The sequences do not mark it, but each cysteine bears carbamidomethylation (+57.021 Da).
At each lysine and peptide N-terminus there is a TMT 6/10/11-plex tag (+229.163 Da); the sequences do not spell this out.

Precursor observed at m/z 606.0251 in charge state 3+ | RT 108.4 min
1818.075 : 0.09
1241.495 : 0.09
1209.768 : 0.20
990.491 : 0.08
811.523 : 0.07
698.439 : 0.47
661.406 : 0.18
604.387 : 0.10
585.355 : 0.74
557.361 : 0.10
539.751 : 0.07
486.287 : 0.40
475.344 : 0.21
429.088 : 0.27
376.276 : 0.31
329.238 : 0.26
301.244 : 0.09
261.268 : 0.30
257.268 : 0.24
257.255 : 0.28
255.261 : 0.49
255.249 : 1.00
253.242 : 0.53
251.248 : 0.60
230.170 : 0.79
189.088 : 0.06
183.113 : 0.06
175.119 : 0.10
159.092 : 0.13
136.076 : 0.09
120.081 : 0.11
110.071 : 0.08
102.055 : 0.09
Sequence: AANVLLSEQGEVK - 0.99
Mods: only the fixed ones
Molecular formula: C74[13C]8H140N18[15N]2O25
Calculated monoisotopic mass: 1815.0508 Da
Precursor mass error: +1.5 ppm
Bond coverage: 8 of 12
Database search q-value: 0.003
Observed mass: 1815.053 Da
Peak assignments:
102.06 → immonium E
230.17 → tag ion
376.28 → y1
475.34 → y2
486.29 → b3
557.36 → a4
585.36 → b4
604.39 → y3
661.41 → y4
698.44 → b5
811.52 → b6

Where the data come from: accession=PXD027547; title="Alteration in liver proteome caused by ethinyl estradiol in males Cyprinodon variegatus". The sample under study is from Cyprinodon variegatus. Sample details: run type: fraction series; material: liver; sex: male; TMT mix: 5 ethinyl estradiol 100 ng/L pools and 5 solvent control (DMSO) pools; time: 7 days exposure. Peptides were generated by digestion with trypsin. Instrument used: LTQ Orbitrap Elite.